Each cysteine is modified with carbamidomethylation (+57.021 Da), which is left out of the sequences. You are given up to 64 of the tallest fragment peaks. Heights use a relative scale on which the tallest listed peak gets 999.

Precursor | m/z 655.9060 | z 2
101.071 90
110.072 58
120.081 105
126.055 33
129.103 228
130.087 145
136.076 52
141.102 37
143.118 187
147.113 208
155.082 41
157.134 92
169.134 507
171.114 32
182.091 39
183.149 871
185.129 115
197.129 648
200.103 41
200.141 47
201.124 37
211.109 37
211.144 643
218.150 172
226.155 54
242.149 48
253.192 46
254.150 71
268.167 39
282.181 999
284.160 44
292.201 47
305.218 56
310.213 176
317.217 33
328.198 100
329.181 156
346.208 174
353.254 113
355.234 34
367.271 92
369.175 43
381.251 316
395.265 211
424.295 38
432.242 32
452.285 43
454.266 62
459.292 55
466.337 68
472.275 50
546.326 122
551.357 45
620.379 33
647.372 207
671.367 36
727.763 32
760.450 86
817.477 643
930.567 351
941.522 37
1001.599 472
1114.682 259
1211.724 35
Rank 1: VPLALGLTSLQAK
P(correct): 0.99
Modified residues: none
Molecular formula: C60H107N15O17
Precursor mass error: +0.4 ppm
Matched intensity: 87%
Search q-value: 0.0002
Source protein: O-linked N-acetylglucosamine transferase OGT (H16_A0376, Q0KEP5)
Residues: 350-362
Order taken from the database: none
Assignments:
101.071 90 imm. Q
110.072 58 n/a
120.081 105 n/a
126.055 33 n/a
129.103 228 y_1-H2O
130.087 145 y_1-NH3
136.076 52 n/a
141.102 37 n/a
143.118 187 internal-LG-CO
147.113 208 y_1
155.082 41 n/a
157.134 92 internal-LA-CO
169.134 507 a_2
171.114 32 internal-LG
182.091 39 n/a
183.149 871 internal-PL-CO
185.129 115 internal-LA
197.129 648 b_2
200.103 41 internal-QA
200.141 47 y_2-H2O
201.124 37 y_2-NH3
211.109 37 n/a
211.144 643 internal-PL
218.150 172 y_2
226.155 54 n/a
242.149 48 internal-LQ
253.192 46 n/a
254.150 71 n/a
268.167 39 n/a
282.181 999 internal-PLA
284.160 44 n/a
292.201 47 b_3-H2O
305.218 56 n/a
310.213 176 b_3
317.217 33 n/a
328.198 100 y_3-H2O
329.181 156 y_3-NH3
346.208 174 y_3
353.254 113 a_4
355.234 34 internal-LALG
367.271 92 n/a
369.175 43 n/a
381.251 316 b_4
395.265 211 internal-PLAL
424.295 38 n/a
432.242 32 n/a
452.285 43 internal-PLALG
454.266 62 n/a
459.292 55 y_4
466.337 68 n/a
472.275 50 n/a
546.326 122 y_5
551.357 45 b_6
620.379 33 n/a
647.372 207 y_6
671.367 36 n/a
727.763 32 n/a
760.450 86 y_7
817.477 643 y_8
930.567 351 y_9
941.522 37 n/a
1001.599 472 y_10
1114.682 259 y_11
1211.724 35 y_12

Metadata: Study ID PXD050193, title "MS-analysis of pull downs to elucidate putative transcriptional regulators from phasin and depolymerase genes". The sample under study is from Cupriavidus necator H16. Sample details: strain: Re2058/pCB113 (derived from H16); material: promoter pull-down eluate from crude protein extract; medium: mineral salts medium with canola oil and urea; treatment: promoter DNA pull-down. The peptides result from digestion with trypsin. MS instrument: Q Exactive HF. Note that fragments of known charge are reported as if singly charged.